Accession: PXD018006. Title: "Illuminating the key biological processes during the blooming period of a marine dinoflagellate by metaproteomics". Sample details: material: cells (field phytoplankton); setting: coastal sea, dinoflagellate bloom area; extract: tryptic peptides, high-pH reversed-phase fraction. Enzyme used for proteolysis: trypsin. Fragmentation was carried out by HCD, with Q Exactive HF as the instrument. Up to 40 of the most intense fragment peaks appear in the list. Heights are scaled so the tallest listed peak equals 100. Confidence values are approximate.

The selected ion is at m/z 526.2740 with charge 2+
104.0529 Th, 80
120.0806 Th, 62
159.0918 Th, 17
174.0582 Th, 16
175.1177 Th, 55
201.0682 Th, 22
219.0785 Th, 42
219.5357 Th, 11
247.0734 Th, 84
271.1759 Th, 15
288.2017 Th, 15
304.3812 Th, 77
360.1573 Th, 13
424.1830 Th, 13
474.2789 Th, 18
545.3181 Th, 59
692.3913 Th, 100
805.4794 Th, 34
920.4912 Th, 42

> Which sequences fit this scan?
MDIFAWIR (very strong, 99%)

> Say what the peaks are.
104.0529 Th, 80 immonium M
120.0806 Th, 62 immonium F
159.0918 Th, 17 immonium W
174.0582 Th, 16 n/a
175.1177 Th, 55 y1
201.0682 Th, 22 n/a
219.0785 Th, 42 a2
219.5357 Th, 11 n/a
247.0734 Th, 84 b2
271.1759 Th, 15 y2-NH3
288.2017 Th, 15 y2
304.3812 Th, 77 n/a
360.1573 Th, 13 b3
424.1830 Th, 13 n/a
474.2789 Th, 18 y3
545.3181 Th, 59 y4
692.3913 Th, 100 y5
805.4794 Th, 34 y6
920.4912 Th, 42 y7

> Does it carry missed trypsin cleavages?
It has none.